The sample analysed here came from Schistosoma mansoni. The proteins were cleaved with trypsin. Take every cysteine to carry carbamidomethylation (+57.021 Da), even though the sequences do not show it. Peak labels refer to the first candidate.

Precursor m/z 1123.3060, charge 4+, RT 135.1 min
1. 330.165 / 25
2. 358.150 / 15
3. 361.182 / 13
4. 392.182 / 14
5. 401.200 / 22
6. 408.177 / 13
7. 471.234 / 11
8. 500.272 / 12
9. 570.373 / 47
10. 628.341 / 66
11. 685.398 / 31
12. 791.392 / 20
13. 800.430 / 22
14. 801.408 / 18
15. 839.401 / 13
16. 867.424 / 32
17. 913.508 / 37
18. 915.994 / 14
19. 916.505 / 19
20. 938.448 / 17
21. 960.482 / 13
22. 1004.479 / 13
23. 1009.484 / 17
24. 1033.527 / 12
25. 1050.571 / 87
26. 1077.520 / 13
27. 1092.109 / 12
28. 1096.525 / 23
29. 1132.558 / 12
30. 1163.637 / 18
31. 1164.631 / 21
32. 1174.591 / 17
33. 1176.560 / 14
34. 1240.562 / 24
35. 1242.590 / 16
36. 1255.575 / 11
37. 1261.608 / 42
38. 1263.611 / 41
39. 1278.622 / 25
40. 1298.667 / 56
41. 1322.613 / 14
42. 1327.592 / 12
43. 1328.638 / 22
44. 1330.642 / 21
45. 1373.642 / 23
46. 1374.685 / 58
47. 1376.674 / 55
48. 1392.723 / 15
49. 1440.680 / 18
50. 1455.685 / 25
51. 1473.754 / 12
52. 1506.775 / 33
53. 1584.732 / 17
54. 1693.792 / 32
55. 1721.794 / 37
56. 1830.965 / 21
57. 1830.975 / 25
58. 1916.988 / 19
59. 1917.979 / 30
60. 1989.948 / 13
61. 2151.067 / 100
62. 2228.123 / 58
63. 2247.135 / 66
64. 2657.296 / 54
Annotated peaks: 1050.571 y9 | 2228.123 y19 | 570.373 y5 | 913.508 y8 | 1721.794 b16 | 1506.775 y13 | 867.424 b8 | 1693.792 a16 | 685.398 y6 | 1917.979 y17 | 330.165 b3 | 1830.975 y16 | 1373.642 b13 | 1096.525 b11 | 401.200 b4 | 800.430 y7 | 1330.642 b24^2 | 1164.631 y10 13C | 1163.637 y10 | 938.448 b9 | 1584.732 b15 | 1009.484 b10 | 915.994 y16^2 | 1989.948 b19-17 | 1033.527 y9-17 | 500.272 b5
Ranking:
* TDLAVTHEAASYNPNHITAQQYFSPNINTQIHLDDIGRPK (prob. 99%)
PTMs: none
Chemical formula: C197H301N57O64
Calculated monoisotopic mass: 4489.2051 Da
Mass error: -2.3 ppm
Bond coverage: 20 of 39
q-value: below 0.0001
Precursor neutral mass: 4489.195 Da
Order not fixed by the main ion series: T1-L3, T6-E8, Y12-N13, P14-N15, I17-Q21, Y22-F23, P25-I27, N28-Q30, I36-K40